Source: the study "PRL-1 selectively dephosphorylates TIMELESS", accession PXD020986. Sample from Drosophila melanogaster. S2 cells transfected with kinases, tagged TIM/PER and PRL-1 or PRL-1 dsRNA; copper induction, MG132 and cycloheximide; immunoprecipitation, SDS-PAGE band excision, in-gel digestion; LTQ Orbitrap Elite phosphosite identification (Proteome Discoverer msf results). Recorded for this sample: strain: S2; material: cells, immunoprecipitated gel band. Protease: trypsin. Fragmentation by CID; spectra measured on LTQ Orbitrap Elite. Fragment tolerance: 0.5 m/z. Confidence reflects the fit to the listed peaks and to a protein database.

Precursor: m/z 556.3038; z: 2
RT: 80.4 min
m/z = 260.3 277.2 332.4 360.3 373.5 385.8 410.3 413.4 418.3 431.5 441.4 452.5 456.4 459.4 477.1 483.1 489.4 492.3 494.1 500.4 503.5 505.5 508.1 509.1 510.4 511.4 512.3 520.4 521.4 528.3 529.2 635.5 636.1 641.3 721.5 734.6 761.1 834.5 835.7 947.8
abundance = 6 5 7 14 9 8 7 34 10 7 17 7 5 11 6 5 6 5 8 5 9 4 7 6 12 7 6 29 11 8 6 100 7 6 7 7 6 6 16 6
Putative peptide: EFTVDFLLK
Conf.: confident
Elemental formula: C54H82N10O15 | Backbone bonds with an ion: 6 of 8 | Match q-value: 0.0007 | Source protein: Protein timeless (tim, P49021) | Taxon: Drosophila melanogaster | Observed mass: 1110.593 Da | Order not fixed by the main ion series: E1-F2, L8-K9
What each peak is: 260.3 y2, 277.2 b2, 360.3 b3-H2O, 373.5 y3, 418.3 y7 2+, 459.4 b4-H2O, 503.5 y4-NH3, 520.4 y4, 521.4 y4 iso1, 635.5 y5, 721.5 b6-H2O, 734.6 y6, 834.5 b7-H2O, 835.7 y7